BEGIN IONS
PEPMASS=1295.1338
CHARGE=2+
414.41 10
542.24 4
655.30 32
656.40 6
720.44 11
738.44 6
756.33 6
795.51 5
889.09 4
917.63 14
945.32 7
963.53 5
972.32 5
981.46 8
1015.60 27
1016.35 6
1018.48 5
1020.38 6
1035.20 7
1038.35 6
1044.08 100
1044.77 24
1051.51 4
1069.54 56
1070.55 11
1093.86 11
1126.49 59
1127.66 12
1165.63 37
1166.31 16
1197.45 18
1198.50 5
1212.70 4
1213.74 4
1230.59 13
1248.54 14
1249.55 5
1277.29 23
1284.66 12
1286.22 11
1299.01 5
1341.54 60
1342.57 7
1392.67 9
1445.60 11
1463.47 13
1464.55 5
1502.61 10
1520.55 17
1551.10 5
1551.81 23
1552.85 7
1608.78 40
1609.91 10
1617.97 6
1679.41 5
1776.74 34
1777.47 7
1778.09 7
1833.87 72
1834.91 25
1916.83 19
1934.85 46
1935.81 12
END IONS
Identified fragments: 414.41 (y4) | 655.30 (y7) | 972.32 (y10) | 1069.54 (y11) | 1126.49 (y12) | 1197.45 (y13) | 1284.66 (y14) | 1341.54 (y15) | 1551.81 (y17) | 1608.78 (y18) | 1776.74 (y20) | 889.09 (y20^2+) | 1833.87 (y21) | 917.63 (y21^2+) | 1015.60 (y23^2+) | 1044.08 (y24^2+) | 1093.86 (y25^2+) | 1165.63 (y27^2+) | 756.33 (b9) | 981.46 (b12) | 1038.35 (b13) | 1248.54 (b15) | 1392.67 (b17) | 1463.47 (b18) | 1520.55 (b19) | 1617.97 (b20) | 1934.85 (b23) | 1051.51 (y11-H2O) | 1035.20 (y24-H2O^2+) | 738.44 (b9-H2O) | 963.53 (b12-H2O) | 1020.38 (b13-H2O) | 1230.59 (b15-H2O) | 1445.60 (b18-H2O) | 1502.61 (b19-H2O) | 1916.83 (b23-H2O) | 1286.22 (parent-H2O^2+) | 656.40 (y7 13C) | 1070.55 (y11 13C) | 1127.66 (y12 13C) | 1198.50 (y13 13C) | 1249.55 (b15 13C) | 1342.57 (y15 13C) | 1464.55 (b18 13C) | 1552.85 (y17 13C) | 1609.91 (y18 13C) | 1834.91 (y21 13C) | 1935.81 (b23 13C)
Top candidate: GSDGSVGPVGPAGPIGSAGPP(+15.99)GFP(+15.99)GAP(+15.99)GPK - unlikely, 30%; GSDGSVGPVGPAGPIGSAGPP(+15.99)GFP(+15.99)GAPGP(+15.99)K - unlikely, 30%; GSDGSVGPVGPAGPIGSAGPP(+15.99)GFPGAP(+15.99)GP(+15.99)K - unlikely, 25%; GSDGSVGPVGPAGPIGSAGP(+15.99)PGFP(+15.99)GAP(+15.99)GPK - unlikely, 5%
These differ only in where the modification sits.
Protein: Collagen alpha-2(I) chain (COL1A2, P08123)
Residues: 235-264
Taxon: Homo sapiens
Neutral mass: 2588.253 Da

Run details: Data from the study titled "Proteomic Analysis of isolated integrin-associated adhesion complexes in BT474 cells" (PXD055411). Species sampled: Homo sapiens. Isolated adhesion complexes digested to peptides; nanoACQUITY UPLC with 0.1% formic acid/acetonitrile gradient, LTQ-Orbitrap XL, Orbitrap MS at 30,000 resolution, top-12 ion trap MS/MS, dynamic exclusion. Experimental condition: strain: BT474; material: isolated integrin-associated adhesion complexes. Expect fragment mass errors of up to 0.5 m/z.